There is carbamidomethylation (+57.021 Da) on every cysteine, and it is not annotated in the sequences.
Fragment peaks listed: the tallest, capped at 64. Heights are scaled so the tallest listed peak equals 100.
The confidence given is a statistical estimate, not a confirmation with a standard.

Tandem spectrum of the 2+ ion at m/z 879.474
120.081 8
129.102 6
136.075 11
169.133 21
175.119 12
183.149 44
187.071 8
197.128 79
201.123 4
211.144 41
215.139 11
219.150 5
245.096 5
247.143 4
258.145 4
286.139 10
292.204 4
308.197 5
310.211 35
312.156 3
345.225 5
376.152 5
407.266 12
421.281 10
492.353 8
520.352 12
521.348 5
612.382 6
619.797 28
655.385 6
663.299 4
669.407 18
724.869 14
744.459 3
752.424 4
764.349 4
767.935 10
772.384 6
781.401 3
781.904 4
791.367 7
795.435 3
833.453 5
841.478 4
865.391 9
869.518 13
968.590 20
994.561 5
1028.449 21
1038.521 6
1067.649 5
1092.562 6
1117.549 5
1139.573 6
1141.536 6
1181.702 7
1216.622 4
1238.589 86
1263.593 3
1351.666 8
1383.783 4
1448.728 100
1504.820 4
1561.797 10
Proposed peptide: VPIPLPLYTTEETER
ID confidence: confident
Close rivals: none in contention
Modified residues: none
Monoisotopic mass: 1756.9247 Da
Intensity explained: 71%
Cleavages seen: 10 of 14
Protein: Conserved hypothetical TPR repeat receptor protein (RL3165, Q1MEH4)
Taxon: Rhizobium johnstonii
Fragment ions:
  175.119 y1
  663.299 y5
  764.349 y6
  865.391 y7
  1028.449 y8
  1141.536 y9
  1238.589 y10
  619.797 y10²⁺
  1351.666 y11
  1448.728 y12
  724.869 y12²⁺
  1561.797 y13
  781.401 y13²⁺
  197.128 b2
  310.211 b3
  407.266 b4
  520.352 b5
  292.204 b3-H2O
  169.133 a2
  492.353 a5
  183.149 internal-PI-CO
  211.144 internal-PI
  308.197 internal-PIP
  421.281 internal-PIPL
  136.075 immonium Y
  781.904 y13²⁺ 13C

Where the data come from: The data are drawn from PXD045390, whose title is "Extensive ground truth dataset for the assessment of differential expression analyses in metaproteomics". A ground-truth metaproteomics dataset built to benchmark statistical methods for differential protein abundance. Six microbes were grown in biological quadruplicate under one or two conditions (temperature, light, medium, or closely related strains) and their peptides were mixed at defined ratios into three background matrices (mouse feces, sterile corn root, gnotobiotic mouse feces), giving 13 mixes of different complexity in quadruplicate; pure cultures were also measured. Proteins were subjected to digestion with trypsin. Instrument: Orbitrap Exploris 480; fragmentation: HCD.